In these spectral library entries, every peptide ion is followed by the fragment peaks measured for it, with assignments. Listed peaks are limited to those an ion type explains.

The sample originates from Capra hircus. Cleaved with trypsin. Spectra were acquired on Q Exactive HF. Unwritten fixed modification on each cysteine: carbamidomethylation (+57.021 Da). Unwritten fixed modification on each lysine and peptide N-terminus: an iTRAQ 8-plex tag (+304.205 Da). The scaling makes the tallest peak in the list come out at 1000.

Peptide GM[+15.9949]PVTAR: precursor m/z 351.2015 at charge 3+
112.087: 78 "imm(R-17)"
158.092: 95 "y1-17"
175.119: 378 "y1"
246.154: 69 "y2"
347.204: 195 "y3"
362.230: 1000 "b1"
445.267: 60 "b2-64"
446.274: 121 "y4"
509.267: 98 "b2"
543.324: 326 "y5"
Certainty: 99%

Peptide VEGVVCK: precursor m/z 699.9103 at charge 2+
133.043: 112 "imm(C(cam))"
286.139: 99 "int(EGV)"
305.208: 420 "tag ion"
376.282: 283 "a1"
404.277: 1000 "b1"
451.314: 358 "y1"
505.324: 108 "a2"
533.320: 425 "b2"
590.341: 712 "b3"
611.345: 406 "y2"
661.414: 384 "a4"
689.409: 776 "b4"
710.413: 275 "y3"
788.479: 355 "b5"
809.475: 43 "y4"
866.509: 172 "y5"
948.504: 99 "b6"
977.521: 70 "y6-18"
995.547: 222 "y6"
Certainty: 99%

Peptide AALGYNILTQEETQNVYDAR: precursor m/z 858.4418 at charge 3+
101.071: 120 "imm(Q)"
136.076: 665 "imm(Y)"
158.092: 81 "y1-17"
175.119: 234 "y1"
214.119: 82 "int(NV)"
230.113: 198 "int(TQ)"
246.156: 1000 "y2"
278.114: 117 "int(YN)"
344.158: 85 "y3-17"
361.184: 164 "y3"
376.246: 414 "b1"
447.283: 404 "b2"
524.250: 154 "y4"
560.366: 337 "b3"
617.392: 562 "b4"
623.313: 72 "y5"
780.450: 342 "b5"
865.418: 81 "y7"
894.494: 969 "b6"
966.467: 169 "y8"
979.586: 66 "a7"
1007.581: 337 "b7"
1095.504: 175 "y9"
1120.658: 66 "b8"
1224.552: 129 "y10"
1453.639: 119 "y12"
Certainty: 99%